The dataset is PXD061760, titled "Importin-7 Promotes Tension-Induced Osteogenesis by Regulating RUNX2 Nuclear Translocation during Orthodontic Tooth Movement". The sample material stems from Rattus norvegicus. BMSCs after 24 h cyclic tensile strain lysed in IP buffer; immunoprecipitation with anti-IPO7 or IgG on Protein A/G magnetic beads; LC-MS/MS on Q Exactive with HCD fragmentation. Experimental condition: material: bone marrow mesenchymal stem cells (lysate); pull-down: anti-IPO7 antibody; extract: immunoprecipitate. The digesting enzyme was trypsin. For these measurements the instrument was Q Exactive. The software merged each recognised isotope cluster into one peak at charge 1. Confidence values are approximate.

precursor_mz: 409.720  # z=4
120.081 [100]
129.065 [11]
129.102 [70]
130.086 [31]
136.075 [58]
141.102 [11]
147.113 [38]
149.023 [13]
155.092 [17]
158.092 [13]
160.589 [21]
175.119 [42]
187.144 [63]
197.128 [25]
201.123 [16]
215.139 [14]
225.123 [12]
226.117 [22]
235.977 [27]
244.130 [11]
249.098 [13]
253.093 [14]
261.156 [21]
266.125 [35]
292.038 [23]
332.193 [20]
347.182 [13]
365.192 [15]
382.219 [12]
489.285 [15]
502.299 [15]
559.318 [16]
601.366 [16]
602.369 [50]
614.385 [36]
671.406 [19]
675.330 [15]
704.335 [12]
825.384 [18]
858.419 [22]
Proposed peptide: HQVQIDHYLGLANK, very strong, 99%
Modifications: none
Molecular formula: C73H114N22O21
Monoisotopic mass: 1634.8529 Da
Matched intensity: 37%
Bond coverage: 7 of 13
Source protein: Reticulon-4 (Rtn4, Q9JK11)
Residues: 1129-1142
Species: Rattus norvegicus
Peak annotations: 129.102 -> y1-18, 130.086 -> y1-17, 136.075 -> imm(Y), 147.113 -> y1, 244.130 -> y2-17, 249.098 -> b2-17, 261.156 -> y2, 266.125 -> b2, 332.193 -> y3, 347.182 -> b3-18, 365.192 -> b3, 502.299 -> y5, 704.335 -> b6-17, 858.419 -> b7